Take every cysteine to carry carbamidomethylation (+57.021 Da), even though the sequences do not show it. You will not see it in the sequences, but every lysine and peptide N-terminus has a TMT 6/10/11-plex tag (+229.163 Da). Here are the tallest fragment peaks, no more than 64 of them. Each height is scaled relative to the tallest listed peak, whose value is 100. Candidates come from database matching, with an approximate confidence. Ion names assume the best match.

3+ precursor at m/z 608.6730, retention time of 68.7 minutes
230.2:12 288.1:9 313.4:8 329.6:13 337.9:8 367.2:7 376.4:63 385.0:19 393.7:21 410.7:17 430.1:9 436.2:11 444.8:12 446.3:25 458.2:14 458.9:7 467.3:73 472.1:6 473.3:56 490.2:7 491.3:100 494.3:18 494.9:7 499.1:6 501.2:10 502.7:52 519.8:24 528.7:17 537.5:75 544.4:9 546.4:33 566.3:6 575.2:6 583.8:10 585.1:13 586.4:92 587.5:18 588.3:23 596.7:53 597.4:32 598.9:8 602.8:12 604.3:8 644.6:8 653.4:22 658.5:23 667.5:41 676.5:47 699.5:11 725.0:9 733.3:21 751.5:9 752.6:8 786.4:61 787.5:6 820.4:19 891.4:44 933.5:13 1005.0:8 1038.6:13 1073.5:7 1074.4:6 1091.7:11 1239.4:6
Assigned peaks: none made
Peptide call: unidentified
Measured neutral mass: 1822.997 Da

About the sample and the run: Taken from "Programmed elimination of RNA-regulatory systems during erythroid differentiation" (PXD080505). Species listed for the study: Homo sapiens and Mus musculus. Sample details: material: sorted blood reticulocytes; method: TMT multiplexed, SPS-MS3 with FAIMS; fraction: BPRP fraction 01. Protein digestion was performed with trypsin. These are CID spectra. MS2 resolution: low (0.5 m/z tolerance).